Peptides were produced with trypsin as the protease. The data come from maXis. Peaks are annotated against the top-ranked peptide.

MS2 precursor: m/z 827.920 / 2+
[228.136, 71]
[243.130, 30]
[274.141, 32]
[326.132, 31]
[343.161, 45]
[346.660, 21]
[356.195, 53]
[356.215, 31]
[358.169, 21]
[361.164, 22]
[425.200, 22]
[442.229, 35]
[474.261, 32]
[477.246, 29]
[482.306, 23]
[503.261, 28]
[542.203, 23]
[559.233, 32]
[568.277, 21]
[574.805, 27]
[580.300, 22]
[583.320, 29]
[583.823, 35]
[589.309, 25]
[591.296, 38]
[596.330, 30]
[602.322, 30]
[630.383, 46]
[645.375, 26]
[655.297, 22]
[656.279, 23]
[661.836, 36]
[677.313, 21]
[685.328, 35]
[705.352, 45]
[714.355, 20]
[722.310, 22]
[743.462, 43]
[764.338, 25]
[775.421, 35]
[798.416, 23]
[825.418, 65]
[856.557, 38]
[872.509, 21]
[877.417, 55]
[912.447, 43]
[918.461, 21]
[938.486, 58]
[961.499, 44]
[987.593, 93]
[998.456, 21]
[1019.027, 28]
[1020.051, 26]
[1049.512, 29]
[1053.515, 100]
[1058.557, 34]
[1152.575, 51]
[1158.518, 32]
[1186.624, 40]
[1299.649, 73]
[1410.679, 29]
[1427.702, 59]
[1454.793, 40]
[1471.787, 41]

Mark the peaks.
y5 = 591.296, y7 = 775.421, y8 = 938.486, y9 = 1053.515, y10 = 1152.575, y11 = 1299.649, y12 = 1427.702, y12²⁺ = 714.355, b2 = 228.136, b3 = 356.195, b4 = 503.261, b5 = 602.322, y10-NH3²⁺ = 568.277, y12-NH3 = 1410.679, y12-H2O²⁺ = 705.352

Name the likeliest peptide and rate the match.
#1 VQQFVDYIADLESK (confidence 99%)

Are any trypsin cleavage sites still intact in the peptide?
No missed cleavages.

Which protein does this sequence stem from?
Protein SUPPRESSOR OF QUENCHING 1, chloroplastic (SOQ1, Q8VZ10), residues 377 to 390; number of other genes with the same peptide: 3.